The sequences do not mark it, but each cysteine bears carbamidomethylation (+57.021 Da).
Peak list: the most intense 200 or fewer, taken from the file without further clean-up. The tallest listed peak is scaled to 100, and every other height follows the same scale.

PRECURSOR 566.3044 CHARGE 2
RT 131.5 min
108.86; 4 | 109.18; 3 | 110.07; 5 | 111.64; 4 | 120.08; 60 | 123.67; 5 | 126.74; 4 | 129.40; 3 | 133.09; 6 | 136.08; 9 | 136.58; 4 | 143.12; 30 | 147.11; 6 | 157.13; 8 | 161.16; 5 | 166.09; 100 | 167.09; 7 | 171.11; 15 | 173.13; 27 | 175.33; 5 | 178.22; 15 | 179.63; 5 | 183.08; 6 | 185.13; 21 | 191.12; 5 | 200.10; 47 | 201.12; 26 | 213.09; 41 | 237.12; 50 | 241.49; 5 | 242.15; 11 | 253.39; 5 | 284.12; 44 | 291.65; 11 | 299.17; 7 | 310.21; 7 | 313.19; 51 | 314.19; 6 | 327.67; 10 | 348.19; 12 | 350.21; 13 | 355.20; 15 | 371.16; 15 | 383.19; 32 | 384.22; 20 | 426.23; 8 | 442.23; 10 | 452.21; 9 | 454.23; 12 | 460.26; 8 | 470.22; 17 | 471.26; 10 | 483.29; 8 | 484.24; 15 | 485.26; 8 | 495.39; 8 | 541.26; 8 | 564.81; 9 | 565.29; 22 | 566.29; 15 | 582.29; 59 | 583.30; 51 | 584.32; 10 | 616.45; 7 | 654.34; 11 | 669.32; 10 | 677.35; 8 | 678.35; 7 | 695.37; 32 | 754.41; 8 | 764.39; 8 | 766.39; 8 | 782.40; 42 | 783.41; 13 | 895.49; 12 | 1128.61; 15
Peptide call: LSPDAVAQLAF
ID confidence: confident, 99%
Modifications: none; Chemical formula: C52H82N12O16; Bonds covered: 7 of 10; Observed mass: 1130.594 Da; Cleavage: one end was not made by the enzyme; Order taken from the database: L1-S2, P3-A5
What each peak is:
166.09,y1
237.12,y2
350.21,y3
201.12,b2
484.24,b5
583.30,b6
654.34,b7
782.40,b8
895.49,b9
460.26,y4-H2O
764.39,b8-H2O
173.13,a2
754.41,a8
242.15,internal AVA
284.12,internal PDA
299.17,internal VAQ
313.19,internal AQL
371.16,internal SPDA
383.19,internal PDAV
384.22,internal AQLA
454.23,internal PDAVA
582.29,internal PDAVAQ
120.08,immonium F
167.09,y1 isotope
314.19,internal AQL isotope
783.41,b8 isotope

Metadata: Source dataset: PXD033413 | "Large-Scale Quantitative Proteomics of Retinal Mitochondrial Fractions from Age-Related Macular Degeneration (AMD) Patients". The sample under study is from Homo sapiens. Conditions of this sample: material: retinal pigment epithelium, organelle-enriched fraction; clinical group: early AMD (Minnesota Grading System stage 2). Proteins were subjected to digestion with trypsin. Acquired on Orbitrap Fusion Lumos.